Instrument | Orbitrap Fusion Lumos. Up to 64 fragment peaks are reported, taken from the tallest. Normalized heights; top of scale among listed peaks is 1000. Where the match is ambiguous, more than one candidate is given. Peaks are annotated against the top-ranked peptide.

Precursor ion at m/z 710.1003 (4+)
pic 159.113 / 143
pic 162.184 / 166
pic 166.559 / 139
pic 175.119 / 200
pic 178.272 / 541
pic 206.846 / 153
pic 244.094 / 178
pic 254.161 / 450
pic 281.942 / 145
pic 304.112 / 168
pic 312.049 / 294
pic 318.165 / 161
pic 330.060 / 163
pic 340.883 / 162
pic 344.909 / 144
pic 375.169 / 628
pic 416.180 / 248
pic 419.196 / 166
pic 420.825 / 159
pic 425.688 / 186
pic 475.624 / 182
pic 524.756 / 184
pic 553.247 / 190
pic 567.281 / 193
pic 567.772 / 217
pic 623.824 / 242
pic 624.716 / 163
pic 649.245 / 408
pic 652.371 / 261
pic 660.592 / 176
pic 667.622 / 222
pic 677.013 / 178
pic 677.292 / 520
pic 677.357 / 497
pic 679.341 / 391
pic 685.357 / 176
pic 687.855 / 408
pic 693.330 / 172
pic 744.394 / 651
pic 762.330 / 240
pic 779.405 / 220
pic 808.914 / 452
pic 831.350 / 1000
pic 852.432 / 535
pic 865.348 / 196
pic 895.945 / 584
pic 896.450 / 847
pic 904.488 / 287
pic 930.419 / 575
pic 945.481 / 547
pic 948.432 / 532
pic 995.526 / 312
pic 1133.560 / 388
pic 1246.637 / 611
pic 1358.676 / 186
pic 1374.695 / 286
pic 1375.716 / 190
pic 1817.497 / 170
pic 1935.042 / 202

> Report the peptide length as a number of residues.
Peptide length = 25 residues.

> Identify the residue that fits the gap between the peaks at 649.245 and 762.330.
The interval measures 113.085 and matches leucine or isoleucine (L/I), residue mass 113.084.

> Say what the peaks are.
175.119	y1+
677.357	y6+
904.488	y8+
1133.560	y10+
567.281	y10++
1246.637	y11+
623.824	y11++
1374.695	y12+
687.855	y12++
744.394	y13++
808.914	y14++
852.432	y15++
895.945	y16++
945.481	y17++
254.161	b2+
649.245	b5+
762.330	b6+
948.432	b8+
567.772	b10++
679.341	y12-NH3++
831.350	b7-H2O+
416.180	b7-H2O++
930.419	b8-H2O+
304.112	internal SSE
896.450	y16++ isotope
1375.716	y12+ isotope

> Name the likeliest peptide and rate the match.
RPS[Phospho]NNLSVVSSEIQLNDNLTESGKR (very strong)

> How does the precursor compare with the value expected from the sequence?
Error +0.2 ppm vs. calculated m/z 710.1002.